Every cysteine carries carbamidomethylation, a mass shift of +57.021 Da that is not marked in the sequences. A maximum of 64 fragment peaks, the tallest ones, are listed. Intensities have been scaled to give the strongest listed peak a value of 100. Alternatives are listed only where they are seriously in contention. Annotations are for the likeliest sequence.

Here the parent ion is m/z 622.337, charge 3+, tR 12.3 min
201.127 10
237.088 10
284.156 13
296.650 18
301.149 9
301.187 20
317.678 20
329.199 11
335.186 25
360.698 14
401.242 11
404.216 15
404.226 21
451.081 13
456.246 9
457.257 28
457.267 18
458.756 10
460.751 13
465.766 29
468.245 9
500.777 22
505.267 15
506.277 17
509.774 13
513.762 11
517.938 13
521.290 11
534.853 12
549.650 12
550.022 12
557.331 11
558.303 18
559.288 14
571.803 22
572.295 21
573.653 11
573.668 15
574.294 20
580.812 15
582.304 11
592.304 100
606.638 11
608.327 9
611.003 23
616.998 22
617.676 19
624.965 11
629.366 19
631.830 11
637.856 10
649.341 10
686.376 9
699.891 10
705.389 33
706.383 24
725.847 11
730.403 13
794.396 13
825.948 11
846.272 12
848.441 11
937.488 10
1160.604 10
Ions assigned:
ion	m/z
y5+	592.30
y6+	705.39
b9++	465.77
b9-NH3++	457.26
b10-NH3++	500.78
b11-H2O++	571.80
y3+	404.23
b11-NH3++	572.30
y5-H2O+	574.29
b6+	629.37
b11++	580.81
y4+	505.27
y10-H2O++	559.29
b7+	730.40
y7+	848.44
b11+	1160.60
b4++	201.13
int(GKD)	301.15
y8++	468.25
Top candidate: SKGKDITVTSE[Methyl]LSTTQR
Match confidence: 90%
Modified residues: methylation on E11 | Chemical formula: C77H137N23O30 | Monoisotopic mass: 1863.9902 Da | Bonds covered: 9 of 16

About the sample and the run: Source organism: Chromera velia. Experimental condition: extract: in-gel tryptic digest. Proteolysis was carried out with trypsin. Which instrument? timsTOF SCP.